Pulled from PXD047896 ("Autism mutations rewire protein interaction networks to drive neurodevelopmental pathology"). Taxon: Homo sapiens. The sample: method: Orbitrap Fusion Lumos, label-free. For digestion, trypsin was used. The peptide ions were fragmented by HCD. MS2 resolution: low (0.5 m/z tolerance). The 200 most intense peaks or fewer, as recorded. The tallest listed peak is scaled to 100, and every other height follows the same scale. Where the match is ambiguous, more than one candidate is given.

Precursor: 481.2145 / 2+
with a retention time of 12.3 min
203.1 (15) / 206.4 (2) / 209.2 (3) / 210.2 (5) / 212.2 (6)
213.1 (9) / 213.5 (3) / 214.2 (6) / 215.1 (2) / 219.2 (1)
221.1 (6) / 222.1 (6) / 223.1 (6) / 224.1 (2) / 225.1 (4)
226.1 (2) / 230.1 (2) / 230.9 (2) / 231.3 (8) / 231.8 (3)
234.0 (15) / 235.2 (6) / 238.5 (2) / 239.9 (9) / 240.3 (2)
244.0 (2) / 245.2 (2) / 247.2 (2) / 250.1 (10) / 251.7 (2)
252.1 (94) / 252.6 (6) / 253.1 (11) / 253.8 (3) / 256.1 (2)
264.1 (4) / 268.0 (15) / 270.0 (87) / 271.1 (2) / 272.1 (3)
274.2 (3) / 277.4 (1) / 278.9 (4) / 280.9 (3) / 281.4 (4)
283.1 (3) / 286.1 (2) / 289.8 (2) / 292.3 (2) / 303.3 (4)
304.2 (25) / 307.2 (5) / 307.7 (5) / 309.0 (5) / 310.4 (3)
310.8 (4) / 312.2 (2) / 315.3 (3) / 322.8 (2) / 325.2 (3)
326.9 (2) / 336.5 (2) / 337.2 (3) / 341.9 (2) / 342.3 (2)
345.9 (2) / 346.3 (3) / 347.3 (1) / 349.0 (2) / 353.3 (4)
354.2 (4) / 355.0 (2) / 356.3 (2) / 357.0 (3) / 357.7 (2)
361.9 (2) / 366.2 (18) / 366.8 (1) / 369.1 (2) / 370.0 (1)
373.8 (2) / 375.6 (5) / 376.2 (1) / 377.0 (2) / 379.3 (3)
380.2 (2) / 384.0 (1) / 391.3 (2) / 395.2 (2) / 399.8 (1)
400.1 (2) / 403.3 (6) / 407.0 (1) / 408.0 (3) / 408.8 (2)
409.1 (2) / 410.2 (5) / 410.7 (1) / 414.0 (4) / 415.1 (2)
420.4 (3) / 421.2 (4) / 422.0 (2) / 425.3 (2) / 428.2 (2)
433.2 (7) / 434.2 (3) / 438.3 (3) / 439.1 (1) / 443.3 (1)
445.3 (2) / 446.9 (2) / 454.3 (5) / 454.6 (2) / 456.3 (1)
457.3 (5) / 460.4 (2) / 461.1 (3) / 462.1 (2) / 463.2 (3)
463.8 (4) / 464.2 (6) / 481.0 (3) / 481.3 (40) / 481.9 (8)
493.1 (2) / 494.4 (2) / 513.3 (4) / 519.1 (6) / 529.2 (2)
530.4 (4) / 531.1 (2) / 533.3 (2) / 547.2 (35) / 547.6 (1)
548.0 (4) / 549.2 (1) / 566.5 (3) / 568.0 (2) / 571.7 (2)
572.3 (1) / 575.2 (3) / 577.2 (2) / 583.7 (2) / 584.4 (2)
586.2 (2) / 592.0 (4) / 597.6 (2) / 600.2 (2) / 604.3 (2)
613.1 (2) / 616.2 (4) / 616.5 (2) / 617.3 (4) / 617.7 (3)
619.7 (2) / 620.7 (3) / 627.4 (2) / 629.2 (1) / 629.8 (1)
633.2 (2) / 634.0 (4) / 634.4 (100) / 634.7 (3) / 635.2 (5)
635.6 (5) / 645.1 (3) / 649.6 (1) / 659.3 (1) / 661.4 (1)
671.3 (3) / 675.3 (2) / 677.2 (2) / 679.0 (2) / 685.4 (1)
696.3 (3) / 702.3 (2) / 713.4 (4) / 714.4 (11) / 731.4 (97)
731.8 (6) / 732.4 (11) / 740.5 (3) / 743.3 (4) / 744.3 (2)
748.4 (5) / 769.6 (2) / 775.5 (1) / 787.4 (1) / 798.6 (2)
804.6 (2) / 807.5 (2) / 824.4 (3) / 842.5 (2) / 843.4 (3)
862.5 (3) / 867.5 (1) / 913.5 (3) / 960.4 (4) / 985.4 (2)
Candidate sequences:
#1 ETPSNEER (98%)
Modifications: none; Chemical formula: C37H60N12O18; Share of listed intensity explained: 29%; Backbone bonds with an ion: 5 of 7; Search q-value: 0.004
Labelled peaks:
203.1 → a2+
213.1 → b2-H2O+
304.2 → y2+
366.2 → y6++
433.2 → y3+
434.2 → y3+ M+1
547.2 → y4+
634.4 → y5+
713.4 → y6-H2O+
714.4 → y6-NH3+
731.4 → y6+